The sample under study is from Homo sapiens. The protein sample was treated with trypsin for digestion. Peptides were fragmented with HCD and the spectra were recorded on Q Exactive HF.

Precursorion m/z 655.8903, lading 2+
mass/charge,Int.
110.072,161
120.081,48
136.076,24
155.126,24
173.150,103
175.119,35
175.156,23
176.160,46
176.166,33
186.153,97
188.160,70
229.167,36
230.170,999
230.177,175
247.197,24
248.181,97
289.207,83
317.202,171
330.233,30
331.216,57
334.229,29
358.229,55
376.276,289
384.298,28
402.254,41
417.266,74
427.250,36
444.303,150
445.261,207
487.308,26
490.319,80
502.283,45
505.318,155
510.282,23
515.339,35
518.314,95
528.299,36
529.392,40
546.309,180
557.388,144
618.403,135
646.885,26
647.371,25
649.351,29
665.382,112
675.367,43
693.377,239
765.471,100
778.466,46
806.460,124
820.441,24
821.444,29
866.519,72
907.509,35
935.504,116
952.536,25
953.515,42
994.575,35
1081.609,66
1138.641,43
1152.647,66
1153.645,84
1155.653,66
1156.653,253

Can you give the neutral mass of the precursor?
Computed: 1309.766 Da. Method: (m/z − 1.00728) × 2.

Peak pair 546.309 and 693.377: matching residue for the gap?
The gap is 147.068, which matches phenylalanine (F), residue mass 147.068.

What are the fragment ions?
immonium F (120.081) | tag ion (230.170) | a1 (289.207) | b1 (317.202) | y1 (376.276) | a2 (417.266) | b2-H2O (427.250) | b2 (445.261) | y2-H2O (487.308) | y2 (505.318) | a3 (518.314) | b3-H2O (528.299) | b3 (546.309) | y3 (618.403) | parent-H2O(2+) (646.885) | parent-NH3(2+) (647.371) | a4 (665.382) | b4-H2O (675.367) | b4 (693.377) | y4 (765.471) | a5 (778.466) | b5 (806.460) | y5 (866.519) | a6 (907.509) | b6 (935.504) | y6 (994.575)

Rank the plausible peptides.
(+229.16)-SQTFLEK(+229.16)
Confidence: 99%

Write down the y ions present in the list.
y1, y2, y3, y4, y5 and y6.